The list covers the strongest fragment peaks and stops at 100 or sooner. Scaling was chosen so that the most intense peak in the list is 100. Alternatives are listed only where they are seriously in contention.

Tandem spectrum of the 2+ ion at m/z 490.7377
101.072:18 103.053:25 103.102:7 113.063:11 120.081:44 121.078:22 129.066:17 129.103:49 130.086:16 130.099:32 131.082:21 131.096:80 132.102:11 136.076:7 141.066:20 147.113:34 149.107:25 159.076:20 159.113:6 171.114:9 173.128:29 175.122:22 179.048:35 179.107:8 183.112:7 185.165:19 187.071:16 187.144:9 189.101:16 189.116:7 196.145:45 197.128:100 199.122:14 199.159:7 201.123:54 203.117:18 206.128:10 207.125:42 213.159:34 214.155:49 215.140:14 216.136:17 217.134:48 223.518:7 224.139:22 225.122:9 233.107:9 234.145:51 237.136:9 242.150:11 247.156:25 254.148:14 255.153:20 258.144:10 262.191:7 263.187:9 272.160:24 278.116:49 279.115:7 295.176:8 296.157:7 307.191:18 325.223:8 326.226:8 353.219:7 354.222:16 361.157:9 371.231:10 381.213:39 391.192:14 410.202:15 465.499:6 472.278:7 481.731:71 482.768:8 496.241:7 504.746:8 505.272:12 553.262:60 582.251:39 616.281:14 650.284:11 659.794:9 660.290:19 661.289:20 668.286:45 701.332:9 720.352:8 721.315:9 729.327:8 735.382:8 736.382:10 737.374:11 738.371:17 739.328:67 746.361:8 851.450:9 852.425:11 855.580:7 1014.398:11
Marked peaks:
481.731,prec-H2O++
739.328,y(7)+
553.262,y(5)+
234.145,y(2)+
129.103,y(1)-H2O+
214.155,a(2)+
668.286,y(6)+
120.081,imm(F)
582.251,b(6)-H2O+
381.213,y(3)+
147.113,y(1)+
224.139,b(2)-H2O+
101.072,a(1)+
216.136,y(2)-H2O+
130.086,y(1)-NH3+
410.202,b(4)-H2O+
650.284,y(6)-H2O+
242.150,b(2)+
721.315,y(7)-H2O+
225.122,b(2)-NH3+
729.327,b(7)-H2O+
295.176,b(3)-H2O+
496.241,y(4)+
296.157,b(3)-NH3+
Peptide matches:
1. QLADGDFSK | 99%
Mods: none | Formula: C42H65N11O16 | Monoisotopic mass: 979.4611 Da | Explained intensity: 34% | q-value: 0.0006 | Protein's organism: Physcomitrium patens | Order taken from the database: Q1-L2

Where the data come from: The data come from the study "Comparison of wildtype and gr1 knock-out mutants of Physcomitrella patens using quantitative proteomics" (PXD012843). Sample origin: Physcomitrium patens. The sample: material: protonema; treatment: low light; mixed genotypes: wild type background (plastid roGFP2 sensor line) and gr1 knockout. Proteolysis was carried out with trypsin. Acquired on Q Exactive with HCD.